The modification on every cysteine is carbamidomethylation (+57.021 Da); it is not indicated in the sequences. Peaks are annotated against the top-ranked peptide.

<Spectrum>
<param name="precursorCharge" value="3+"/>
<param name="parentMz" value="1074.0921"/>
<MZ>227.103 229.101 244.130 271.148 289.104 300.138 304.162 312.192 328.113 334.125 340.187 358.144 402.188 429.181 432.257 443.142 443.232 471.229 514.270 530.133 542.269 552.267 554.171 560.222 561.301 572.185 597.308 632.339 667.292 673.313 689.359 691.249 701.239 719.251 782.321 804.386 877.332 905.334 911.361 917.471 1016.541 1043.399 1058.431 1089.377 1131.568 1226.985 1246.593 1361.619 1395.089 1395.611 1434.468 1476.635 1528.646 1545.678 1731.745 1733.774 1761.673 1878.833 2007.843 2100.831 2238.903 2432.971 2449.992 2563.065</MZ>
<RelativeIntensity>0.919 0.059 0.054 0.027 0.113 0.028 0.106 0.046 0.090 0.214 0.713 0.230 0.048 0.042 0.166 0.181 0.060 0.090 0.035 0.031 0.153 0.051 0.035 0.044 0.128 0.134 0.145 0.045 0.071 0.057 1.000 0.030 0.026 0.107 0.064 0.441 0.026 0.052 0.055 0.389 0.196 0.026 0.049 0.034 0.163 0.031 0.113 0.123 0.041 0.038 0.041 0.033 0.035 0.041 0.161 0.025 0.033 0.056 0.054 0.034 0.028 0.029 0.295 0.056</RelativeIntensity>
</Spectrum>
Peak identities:
| m/z | ion |
|---|---|
| 689.359 | y6+ |
| 227.103 | internal PE |
| 340.187 | internal PEL |
| 804.386 | y7+ |
| 917.471 | y8+ |
| 2449.992 | y21-H3PO4+ |
| 358.144 | internal MPE |
| 334.125 | b3+ |
| 1016.541 | y9+ |
| 443.142 | internal PDDD |
| 432.257 | y3+ |
| 1131.568 | y10+ |
| 1731.745 | y15-H3PO4+ |
| 572.185 | internal PDDDE |
| 561.301 | y4+ |
| 1361.619 | y12+ |
| 1246.593 | y11+ |
| 719.251 | internal PDDDEF |
| 304.162 | y2+ |
| 471.229 | internal MPEL |
| 328.113 | internal PDD |
| 667.292 | internal PELPDD |
| 229.101 | internal MP |
| 1878.833 | y16-H3PO4+ |
| 2563.065 | y22-H3PO4+ |
| 552.267 | internal PELPD |
| 632.339 | y5+ |
| 560.222 | b5+ |
| 429.181 | internal AMPE |
| 1395.089 | y24-H3PO4++ |
| 1545.678 | y14-H3PO4+ |
| 1476.635 | y13+ |
| 1761.673 | b15-H3PO4+ |
| 300.138 | internal AMP |
Likeliest peptide: MAMPELPDDDEFWS(+79.97)DDDDVIDGAEKER 98%
PTMs: phosphorylation on S14
Molecular formula: C132H195N32O56PS2
Calculated monoisotopic mass: 3219.2574 Da
Error: -0.9 ppm
Share of listed intensity explained: 82%
Backbone bonds with an ion: 14 of 26
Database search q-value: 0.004
From protein: Uncharacterized protein (SMACR_05559, A0A8S8ZTV1)
Residues: 208-234
Species: Sordaria macrospora
Stretches of unproven order: M1-M3, P4-E5, L6-S14, E26-R27

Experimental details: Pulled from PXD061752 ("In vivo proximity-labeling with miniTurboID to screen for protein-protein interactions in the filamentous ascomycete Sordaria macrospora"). In terms of species, the sample is from Sordaria macrospora. Sample conditions: material: mycelium, biotin affinity-enriched proteins; medium: Biomalt maize medium. Proteins were digested with trypsin. MS/MS acquired on Q Exactive HF. Fragment m/z values are singly charged equivalents where a charge could be assigned, and as recorded otherwise.